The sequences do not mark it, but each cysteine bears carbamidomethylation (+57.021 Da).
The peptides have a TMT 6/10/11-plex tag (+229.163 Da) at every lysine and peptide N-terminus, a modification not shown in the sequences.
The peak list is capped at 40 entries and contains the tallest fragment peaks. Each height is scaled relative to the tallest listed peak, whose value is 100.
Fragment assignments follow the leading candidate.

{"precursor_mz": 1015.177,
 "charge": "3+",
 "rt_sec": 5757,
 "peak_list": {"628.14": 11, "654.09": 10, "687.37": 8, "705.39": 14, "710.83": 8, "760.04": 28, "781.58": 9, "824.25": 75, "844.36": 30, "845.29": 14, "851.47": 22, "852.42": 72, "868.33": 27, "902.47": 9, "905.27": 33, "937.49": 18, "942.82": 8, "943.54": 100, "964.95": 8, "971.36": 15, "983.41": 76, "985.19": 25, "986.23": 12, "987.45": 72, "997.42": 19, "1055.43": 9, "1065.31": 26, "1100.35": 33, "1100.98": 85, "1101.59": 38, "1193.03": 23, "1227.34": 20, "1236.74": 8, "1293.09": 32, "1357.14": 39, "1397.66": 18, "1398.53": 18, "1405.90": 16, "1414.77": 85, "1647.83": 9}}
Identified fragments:
y8 844.36
y13 1397.66
b9(2+) 654.09
b11(2+) 760.04
b12(2+) 824.25
b15(2+) 985.19
b16(2+) 1065.31
b16(3+) 710.83
b17(2+) 1100.98
b19(2+) 1193.03
b21(2+) 1293.09
b22(2+) 1357.14
b22(3+) 905.27
b23(3+) 943.54
b20-H2O(2+) 1227.34
y8 iso1 845.29
y13 iso1 1398.53
Possible identities:
- ALLHQTLYHPDQPPQCAPSSLQDPT (confidence 90%)
Modified residues: only the fixed ones
Elemental formula: C131[13C]4H208N35[15N]O42S
Calculated mass: 3042.5072 Da
Bond coverage: 10 of 24
From protein: KICSTOR complex protein ITFG2 (ITFG2, Q969R8)

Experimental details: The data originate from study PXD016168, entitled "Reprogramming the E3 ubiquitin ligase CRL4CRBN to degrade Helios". The material is from Homo sapiens. Recorded for this sample: run type: fraction series; strain: Jurkat; material: cells; health: T-cell acute lymphoblastic leukemia cell line; time: 4 hours; tmt channels: vehicle (DMSO) x3, ALV1 1 µM, ALV2 1 µM; fraction: 5. Enzyme: trypsin. The fragmentation method was CID, and the measurements were made on Orbitrap Fusion Lumos. The fragment scans are low resolution (about ±0.5 m/z).